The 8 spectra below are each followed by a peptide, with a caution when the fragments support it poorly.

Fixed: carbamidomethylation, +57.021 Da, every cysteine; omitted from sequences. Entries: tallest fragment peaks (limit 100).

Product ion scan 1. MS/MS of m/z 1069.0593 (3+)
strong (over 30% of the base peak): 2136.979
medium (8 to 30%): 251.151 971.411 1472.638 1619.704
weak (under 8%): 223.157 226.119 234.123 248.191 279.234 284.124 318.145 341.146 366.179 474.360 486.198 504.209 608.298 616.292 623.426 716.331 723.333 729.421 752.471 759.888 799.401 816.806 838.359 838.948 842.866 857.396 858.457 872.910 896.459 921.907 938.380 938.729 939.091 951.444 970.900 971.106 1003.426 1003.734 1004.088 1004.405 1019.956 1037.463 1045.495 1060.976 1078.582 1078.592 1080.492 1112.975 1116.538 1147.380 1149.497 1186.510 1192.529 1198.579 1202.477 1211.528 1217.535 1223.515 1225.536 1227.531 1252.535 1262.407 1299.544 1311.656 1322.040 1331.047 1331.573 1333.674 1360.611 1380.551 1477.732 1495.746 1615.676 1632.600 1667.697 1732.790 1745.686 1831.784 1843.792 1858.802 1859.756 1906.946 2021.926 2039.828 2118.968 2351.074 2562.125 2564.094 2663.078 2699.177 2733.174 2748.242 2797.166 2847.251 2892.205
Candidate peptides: no reliable match

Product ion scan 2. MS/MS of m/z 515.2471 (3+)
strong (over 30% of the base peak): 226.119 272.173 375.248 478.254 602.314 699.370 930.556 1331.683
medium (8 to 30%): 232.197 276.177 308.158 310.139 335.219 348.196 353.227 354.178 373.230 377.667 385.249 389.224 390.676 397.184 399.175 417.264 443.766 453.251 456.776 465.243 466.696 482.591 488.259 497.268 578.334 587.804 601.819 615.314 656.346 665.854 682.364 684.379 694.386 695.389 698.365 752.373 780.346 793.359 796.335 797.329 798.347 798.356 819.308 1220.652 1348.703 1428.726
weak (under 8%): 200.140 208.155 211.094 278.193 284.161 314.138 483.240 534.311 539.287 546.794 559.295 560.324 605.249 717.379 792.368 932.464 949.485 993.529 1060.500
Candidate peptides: {"PQQVIQHHHS[Phospho]PR": 0.90}
Assignments: 272.173 [y2] | 226.119 [b2] | 354.178 [b3] | 453.251 [b4] | 694.386 [b6] | 478.254 [y4-H3PO4] | 615.314 [y5-H3PO4] | 308.158 [y5-H3PO4++] | 752.373 [y6-H3PO4] | 546.794 [y9-H3PO4++] | 1220.652 [y10-H3PO4] | 1348.703 [y11-H3PO4] | 587.804 [b10-H3PO4++] | 482.591 [parent-H3PO4+++]

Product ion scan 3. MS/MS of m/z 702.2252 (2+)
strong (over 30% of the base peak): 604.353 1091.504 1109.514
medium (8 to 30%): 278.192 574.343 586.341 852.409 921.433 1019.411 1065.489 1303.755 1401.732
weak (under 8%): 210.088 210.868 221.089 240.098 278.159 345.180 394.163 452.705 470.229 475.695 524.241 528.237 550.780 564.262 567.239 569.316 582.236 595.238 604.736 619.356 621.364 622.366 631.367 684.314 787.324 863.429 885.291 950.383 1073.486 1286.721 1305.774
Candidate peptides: unassigned

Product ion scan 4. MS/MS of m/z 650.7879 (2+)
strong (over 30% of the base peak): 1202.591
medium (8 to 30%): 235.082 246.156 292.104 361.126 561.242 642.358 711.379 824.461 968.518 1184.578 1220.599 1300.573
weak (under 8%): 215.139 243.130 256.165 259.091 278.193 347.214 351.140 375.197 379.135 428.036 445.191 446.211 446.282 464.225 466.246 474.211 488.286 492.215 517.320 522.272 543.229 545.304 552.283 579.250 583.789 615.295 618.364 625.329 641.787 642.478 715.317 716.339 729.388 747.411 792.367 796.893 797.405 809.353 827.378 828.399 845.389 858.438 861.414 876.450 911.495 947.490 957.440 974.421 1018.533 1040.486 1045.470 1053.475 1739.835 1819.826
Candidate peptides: no peptide assigned

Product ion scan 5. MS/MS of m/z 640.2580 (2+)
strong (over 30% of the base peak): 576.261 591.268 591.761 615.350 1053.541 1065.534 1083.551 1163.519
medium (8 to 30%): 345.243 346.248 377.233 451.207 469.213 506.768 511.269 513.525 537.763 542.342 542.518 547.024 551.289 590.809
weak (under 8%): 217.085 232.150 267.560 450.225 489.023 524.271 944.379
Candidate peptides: none found

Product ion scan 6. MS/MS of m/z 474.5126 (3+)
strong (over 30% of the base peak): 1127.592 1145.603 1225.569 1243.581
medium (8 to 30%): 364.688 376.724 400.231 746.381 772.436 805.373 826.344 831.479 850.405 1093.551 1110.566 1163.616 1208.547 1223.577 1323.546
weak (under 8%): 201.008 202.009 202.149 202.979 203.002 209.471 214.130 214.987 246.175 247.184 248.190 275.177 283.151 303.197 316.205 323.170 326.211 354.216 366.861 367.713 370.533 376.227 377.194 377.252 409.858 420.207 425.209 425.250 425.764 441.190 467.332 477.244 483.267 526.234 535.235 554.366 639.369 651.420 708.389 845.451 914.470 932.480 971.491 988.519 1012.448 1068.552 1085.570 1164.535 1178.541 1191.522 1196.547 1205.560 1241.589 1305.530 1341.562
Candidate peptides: unknown

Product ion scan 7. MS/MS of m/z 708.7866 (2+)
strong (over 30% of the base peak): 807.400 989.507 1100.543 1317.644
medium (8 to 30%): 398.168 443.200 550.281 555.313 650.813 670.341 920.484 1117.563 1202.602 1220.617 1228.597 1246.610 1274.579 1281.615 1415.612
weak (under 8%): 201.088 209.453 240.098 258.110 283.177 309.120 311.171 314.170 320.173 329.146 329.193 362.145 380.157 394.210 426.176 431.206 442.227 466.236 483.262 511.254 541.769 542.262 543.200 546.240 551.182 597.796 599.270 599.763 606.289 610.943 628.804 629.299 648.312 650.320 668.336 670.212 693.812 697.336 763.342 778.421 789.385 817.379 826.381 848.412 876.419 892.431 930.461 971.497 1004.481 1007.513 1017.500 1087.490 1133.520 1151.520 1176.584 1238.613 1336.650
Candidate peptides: unknown

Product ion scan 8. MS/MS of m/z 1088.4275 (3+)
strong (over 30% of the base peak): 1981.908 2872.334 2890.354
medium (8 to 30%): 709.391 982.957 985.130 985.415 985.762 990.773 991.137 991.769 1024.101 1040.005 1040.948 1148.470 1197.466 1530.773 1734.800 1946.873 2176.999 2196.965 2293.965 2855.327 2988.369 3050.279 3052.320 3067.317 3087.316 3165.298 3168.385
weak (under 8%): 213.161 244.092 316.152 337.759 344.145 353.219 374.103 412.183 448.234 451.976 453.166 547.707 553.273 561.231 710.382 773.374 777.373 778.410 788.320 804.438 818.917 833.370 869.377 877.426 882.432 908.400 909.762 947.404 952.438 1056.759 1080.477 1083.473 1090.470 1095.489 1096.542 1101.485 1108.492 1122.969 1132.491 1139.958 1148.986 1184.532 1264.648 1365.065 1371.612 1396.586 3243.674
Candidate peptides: no reliable match

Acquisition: Derived from Homo sapiens. Protein cleavage by trypsin. Instrument | Q Exactive HF-X. Fragment peaks have been charge-reduced to 1+ wherever their charge could be determined.